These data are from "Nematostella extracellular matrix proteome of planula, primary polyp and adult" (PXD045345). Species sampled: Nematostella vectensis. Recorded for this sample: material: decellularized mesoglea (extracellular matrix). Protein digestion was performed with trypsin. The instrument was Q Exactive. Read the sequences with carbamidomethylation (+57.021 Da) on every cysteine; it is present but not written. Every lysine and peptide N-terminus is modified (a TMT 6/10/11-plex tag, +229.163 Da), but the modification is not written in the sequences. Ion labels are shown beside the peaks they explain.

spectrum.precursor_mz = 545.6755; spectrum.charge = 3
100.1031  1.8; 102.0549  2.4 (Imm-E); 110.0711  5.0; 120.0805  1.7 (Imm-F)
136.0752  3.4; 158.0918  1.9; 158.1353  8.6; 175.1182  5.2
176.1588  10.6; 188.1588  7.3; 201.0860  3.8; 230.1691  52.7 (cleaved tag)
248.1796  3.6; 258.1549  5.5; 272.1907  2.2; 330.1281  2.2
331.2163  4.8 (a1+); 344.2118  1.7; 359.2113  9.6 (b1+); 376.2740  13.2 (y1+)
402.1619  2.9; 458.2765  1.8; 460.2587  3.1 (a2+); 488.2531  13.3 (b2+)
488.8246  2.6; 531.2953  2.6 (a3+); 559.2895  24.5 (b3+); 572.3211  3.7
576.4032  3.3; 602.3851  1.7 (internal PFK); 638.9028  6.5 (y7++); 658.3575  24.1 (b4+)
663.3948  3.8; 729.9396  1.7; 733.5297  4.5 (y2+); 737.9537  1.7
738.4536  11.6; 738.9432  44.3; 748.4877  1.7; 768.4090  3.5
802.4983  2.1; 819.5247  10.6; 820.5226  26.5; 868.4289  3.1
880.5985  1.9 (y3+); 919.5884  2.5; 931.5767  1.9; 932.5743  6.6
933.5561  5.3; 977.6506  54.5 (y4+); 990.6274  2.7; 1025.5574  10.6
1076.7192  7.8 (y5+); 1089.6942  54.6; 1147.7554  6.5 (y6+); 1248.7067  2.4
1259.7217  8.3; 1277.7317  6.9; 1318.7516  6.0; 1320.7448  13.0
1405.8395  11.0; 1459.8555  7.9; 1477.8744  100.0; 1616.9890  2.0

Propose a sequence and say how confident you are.
EEAVPFKK, probability 99%